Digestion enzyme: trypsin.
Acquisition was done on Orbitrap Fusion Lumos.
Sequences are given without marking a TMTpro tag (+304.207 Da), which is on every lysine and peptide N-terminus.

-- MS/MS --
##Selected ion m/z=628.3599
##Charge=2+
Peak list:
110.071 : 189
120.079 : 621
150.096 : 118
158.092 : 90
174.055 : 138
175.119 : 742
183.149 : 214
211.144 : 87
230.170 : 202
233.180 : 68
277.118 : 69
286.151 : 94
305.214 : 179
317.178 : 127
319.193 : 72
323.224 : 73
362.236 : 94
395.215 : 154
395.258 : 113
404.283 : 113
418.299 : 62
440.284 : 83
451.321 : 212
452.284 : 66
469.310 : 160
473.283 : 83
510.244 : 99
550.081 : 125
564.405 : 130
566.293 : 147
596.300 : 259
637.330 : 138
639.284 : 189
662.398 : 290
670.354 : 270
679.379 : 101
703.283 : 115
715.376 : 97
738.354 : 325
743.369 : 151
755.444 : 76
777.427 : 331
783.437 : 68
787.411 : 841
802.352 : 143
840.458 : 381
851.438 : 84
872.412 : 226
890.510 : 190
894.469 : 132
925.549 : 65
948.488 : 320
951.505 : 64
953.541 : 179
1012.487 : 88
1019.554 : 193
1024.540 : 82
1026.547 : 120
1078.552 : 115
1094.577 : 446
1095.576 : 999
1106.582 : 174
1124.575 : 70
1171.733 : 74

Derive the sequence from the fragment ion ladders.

For the precursor at m/z 628.3599 in charge state 2+, the neutral mass is 1254.705 Da.

Series: b; read from: N-terminus; start: a proton (1.007):
b1 452.284: +451.277 = F with the terminal +304.21
b ion 670.354: +218.070 = perhaps A + M(+15.99), or M + S (order unknown)
b ion 783.437: +113.083 = L/I
b ion 840.458: +57.021 = G
b ion 953.541: +113.083 = L/I
Subtract the last b ion from the whole peptide (MH+, less water): 284.16 = perhaps Q + R (order unknown)

So far the sequence reads F[218.070 Da]LGL[284.16 Da], with masses in place of the unread parts. Leu and Ile weigh the same, so both are written L.

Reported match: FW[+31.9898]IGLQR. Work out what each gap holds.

Gap 218.070 -> W[+31.9898] (218.069)
Gap 284.16 -> QR (284.160)
Total: 1254.705 Da calculated, 1254.705 Da from the precursor.

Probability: 0.90
Explained peaks:
175.12: y1+ +R
473.28: y4+ +GLQ
452.28: b1+ +F
670.35: b2+ +W[+31.9898]
783.44: b3+ +I
840.46: b4+ +G
953.54: b5+ +L
158.09: y1-NH3+
286.15: y2-NH3+
787.41: y6-NH3+
755.44: a3+
925.55: a5+
120.08: imm F
305.21: intact tag